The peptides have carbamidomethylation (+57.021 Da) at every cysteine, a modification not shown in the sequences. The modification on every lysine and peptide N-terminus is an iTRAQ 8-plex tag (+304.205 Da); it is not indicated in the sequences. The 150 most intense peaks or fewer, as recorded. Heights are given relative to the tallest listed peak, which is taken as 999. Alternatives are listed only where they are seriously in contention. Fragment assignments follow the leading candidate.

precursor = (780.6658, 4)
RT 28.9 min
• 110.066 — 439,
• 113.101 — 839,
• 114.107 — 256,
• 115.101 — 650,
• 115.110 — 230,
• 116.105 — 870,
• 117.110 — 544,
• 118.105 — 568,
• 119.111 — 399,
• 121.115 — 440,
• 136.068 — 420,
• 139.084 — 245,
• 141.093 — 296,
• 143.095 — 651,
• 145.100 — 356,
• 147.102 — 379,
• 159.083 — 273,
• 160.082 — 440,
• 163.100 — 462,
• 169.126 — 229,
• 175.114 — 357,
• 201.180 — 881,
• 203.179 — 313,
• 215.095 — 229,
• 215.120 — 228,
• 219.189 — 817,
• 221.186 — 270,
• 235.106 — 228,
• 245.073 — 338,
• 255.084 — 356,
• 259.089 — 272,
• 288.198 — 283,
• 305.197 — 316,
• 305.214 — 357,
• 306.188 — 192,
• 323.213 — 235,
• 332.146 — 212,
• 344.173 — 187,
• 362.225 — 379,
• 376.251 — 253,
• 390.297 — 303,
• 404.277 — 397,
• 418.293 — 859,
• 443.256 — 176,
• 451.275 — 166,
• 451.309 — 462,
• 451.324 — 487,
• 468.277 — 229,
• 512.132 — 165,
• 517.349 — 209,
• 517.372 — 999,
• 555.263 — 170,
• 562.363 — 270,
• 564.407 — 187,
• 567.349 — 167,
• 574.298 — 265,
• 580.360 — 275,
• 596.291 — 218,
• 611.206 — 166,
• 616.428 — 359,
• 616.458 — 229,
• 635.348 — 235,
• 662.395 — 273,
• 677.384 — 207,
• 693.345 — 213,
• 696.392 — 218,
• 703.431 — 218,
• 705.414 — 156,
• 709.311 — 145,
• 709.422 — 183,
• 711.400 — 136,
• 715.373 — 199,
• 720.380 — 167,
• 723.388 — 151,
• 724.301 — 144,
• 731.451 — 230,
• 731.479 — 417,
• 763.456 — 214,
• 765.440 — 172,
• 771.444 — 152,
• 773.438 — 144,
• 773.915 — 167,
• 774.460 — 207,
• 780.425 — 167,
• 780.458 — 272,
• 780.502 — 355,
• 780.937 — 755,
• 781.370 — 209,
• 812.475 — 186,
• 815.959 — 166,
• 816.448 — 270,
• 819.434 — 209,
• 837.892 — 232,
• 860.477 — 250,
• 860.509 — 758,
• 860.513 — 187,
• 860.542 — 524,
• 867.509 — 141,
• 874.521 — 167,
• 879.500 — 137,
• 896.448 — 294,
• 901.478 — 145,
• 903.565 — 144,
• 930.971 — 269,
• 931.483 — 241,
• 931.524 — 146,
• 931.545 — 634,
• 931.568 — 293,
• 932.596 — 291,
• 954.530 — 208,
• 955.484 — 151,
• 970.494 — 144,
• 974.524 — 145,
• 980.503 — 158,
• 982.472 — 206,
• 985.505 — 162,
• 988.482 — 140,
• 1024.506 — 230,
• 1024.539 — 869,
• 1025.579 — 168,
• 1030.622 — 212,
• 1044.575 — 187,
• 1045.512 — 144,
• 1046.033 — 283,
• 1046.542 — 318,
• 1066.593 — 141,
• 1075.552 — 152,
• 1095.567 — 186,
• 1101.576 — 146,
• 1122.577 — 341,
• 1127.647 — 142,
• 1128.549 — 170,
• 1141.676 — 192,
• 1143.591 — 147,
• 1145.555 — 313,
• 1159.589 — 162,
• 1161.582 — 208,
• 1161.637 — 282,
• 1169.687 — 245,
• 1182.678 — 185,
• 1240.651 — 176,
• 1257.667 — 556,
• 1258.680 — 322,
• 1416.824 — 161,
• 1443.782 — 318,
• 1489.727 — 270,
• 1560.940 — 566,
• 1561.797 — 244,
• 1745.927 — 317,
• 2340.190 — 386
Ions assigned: 451.324 y1 | 580.360 y2 | 711.400 y3 | 1024.539 y6 | 1161.582 y7 | 815.959 y12++ | 1745.927 y13 | 930.971 y14++ | 988.482 y15++ | 1045.512 y16++ | 418.293 b1 | 517.372 b2 | 616.428 b3 | 731.451 b4 | 860.509 b5 | 931.545 b6 | 1030.622 b7 | 1489.727 b11 | 562.363 y2-H2O | 1143.591 y7-H2O | 1257.667 y8-NH3 | 1127.647 b8-NH3 | 390.297 a1 | 305.214 cleaved tag | 113.101 reporter ion | 114.107 reporter ion | 115.101 reporter ion | 115.110 reporter ion | 116.105 reporter ion | 117.110 reporter ion | 118.105 reporter ion | 119.111 reporter ion | 121.115 reporter ion | 1258.680 y8-NH3 isotope
Top candidate: LVVDEAVNDDN[Deamidated]SVVALHPDTMEK (confidence 0.75) / LVVDEAVNDDNSVVALHPDTMEK via the M+1 peak (confidence 0.05) / LVVDEAVN[Deamidated]DDNSVVALHPDTMEK (confidence 0.05)

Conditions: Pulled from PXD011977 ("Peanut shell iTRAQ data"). Sample from Arachis hypogaea. Experimental condition: run type: fraction series; material: shell; extract: high-pH reversed-phase peptide fraction; itraq channels: mixed treatment conditions. Protease used: trypsin. Note that the instrument was TripleTOF 5600.